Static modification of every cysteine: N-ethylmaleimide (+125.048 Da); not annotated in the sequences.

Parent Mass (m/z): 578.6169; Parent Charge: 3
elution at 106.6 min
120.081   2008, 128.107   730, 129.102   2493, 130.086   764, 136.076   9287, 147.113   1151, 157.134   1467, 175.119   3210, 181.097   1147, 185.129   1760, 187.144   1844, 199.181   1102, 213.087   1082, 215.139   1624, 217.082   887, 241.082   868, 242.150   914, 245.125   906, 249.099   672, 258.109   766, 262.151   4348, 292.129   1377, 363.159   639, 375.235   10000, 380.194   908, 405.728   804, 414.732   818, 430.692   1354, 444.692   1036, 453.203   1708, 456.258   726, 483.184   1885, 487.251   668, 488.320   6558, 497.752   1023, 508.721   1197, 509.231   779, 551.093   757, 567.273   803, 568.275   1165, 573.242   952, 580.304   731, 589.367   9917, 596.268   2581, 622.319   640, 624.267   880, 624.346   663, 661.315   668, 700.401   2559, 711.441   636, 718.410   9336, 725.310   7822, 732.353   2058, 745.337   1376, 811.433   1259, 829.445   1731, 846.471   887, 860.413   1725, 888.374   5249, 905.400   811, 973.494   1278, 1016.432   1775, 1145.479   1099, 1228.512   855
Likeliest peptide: TDEHLEYQETLISR
Estimated probability: 0.99
Modifications: none
Elemental formula: C74H116N20O28
Precursor error: +1.2 ppm
Explained intensity: 71%
Cleavages seen: 11 of 13
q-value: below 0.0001
Residues whose order the peaks leave open: T1-D2, E3-H4
Fragment annotation:
m/z 175.119: y1
m/z 262.151: y2
m/z 375.235: y3
m/z 488.320: y4
m/z 589.367: y5
m/z 718.410: y6
m/z 846.471: y7
m/z 217.082: b2
m/z 483.184: b4
m/z 596.268: b5
m/z 725.310: b6
m/z 363.159: b6^2
m/z 888.374: b7
m/z 444.692: b7^2
m/z 1016.432: b8
m/z 508.721: b8^2
m/z 1145.479: b9
m/z 573.242: b9^2
m/z 245.125: y2-NH3
m/z 700.401: y6-H2O
m/z 829.445: y7-NH3
m/z 414.732: y7-H2O^2
m/z 1228.512: b10-H2O
m/z 568.275: a5
m/z 187.144: int TL-CO
m/z 215.139: int TL
m/z 258.109: int QE
m/z 292.129: int YQ
m/z 380.194: int EHL
m/z 136.076: immonium Y

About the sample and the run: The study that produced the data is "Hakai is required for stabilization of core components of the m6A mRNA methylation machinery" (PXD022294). The sample originates from Drosophila melanogaster. S2R+ cells depleted by dsRNA over 6 days, MG132 for 6 h before RIPA lysis; SILAC heavy/light lysates mixed 1:1, in-gel trypsin digestion, C18 StageTips; LC-MS/MS on Q Exactive Plus, MaxQuant quantification. Conditions of this sample: strain: S2R+; material: cells; genotype: control knockdown (lacZ dsRNA). Proteins were cut into peptides with trypsin. Instrument: Q Exactive Plus, HCD.